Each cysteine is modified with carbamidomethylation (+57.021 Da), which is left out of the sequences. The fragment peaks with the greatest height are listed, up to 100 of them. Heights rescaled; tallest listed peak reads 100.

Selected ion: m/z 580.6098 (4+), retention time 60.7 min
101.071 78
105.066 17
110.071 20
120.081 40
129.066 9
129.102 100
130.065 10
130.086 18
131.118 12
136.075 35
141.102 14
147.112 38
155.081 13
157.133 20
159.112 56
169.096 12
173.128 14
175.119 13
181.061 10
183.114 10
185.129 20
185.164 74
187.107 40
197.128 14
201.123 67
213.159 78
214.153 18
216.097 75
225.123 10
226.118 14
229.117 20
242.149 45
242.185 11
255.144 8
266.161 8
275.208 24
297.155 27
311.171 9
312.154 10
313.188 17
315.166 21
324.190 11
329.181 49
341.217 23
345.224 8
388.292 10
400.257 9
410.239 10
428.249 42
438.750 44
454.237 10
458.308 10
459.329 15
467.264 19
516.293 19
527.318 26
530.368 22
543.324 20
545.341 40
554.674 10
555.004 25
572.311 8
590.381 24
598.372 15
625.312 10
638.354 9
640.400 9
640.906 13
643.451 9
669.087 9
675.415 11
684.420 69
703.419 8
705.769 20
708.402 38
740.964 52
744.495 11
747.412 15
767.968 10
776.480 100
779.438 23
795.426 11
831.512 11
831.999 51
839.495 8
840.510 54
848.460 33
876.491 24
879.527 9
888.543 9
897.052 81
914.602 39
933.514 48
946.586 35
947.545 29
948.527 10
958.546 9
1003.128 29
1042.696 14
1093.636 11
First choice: VSQLVLQAISTHKGLTLAALKK [99%]
Elemental formula: C105H187N29O29
Monoisotopic mass: 2318.4050 Da
Precursor error: +2.2 ppm
Share of listed intensity explained: 70%
Protein match: Testis-specific H1 histone (H1-7, Q75WM6)
Position in protein: 60-81
Neutral mass: 2318.410 Da
Order taken from the database: V1-S2, G14-L15
Matched peaks:
147.112: y1
275.208: y2
388.292: y3
459.329: y4
530.368: y5
643.451: y6
744.495: y7
914.602: y9
1042.696: y10
590.381: y11²⁺
640.906: y12²⁺
684.420: y13²⁺
740.964: y14²⁺
776.480: y15²⁺
840.510: y16²⁺
897.052: y17²⁺
598.372: y17³⁺
946.586: y18²⁺
1003.128: y19²⁺
669.087: y19³⁺
187.107: b2
315.166: b3
428.249: b4
527.318: b5
640.400: b6
839.495: b8
129.102: y1-H2O
130.086: y1-NH3
675.415: y13-H2O²⁺
767.968: y15-NH3²⁺
831.512: y16-H2O²⁺
831.999: y16-NH3²⁺
888.543: y17-NH3²⁺
169.096: b2-H2O
297.155: b3-H2O
410.239: b4-H2O
159.112: a2
400.257: a4
157.133: internal-AI-CO
173.128: internal-IS-CO
183.114: internal-IS-H2O
185.129: internal-AI
185.164: internal-LV-CO
201.123: internal-IS
213.159: internal-LV
214.153: internal-QL-CO
216.097: internal-SQ
242.149: internal-QL
242.185: internal-LK
266.161: internal-HK
311.171: internal-SQL-H2O
313.188: internal-LQA
329.181: internal-SQL
341.217: internal-QLV
454.237: internal-STHK
101.071: imm. Q
110.071: imm. H
Probably co-isolated: DLGPAYSILGR/2 at m/z 581.32, with y1 175.119, b2 229.117, y3 345.224, y4 458.308, y5 545.341, y6 708.402, y7 779.438, y8 876.491, y9 933.514

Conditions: Sampled organism(s): Homo sapiens. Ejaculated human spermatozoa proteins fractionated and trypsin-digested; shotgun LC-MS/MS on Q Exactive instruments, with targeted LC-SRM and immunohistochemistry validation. Sample conditions: material: ejaculated spermatozoa. Protease used: trypsin. Fragmentation was done with HCD.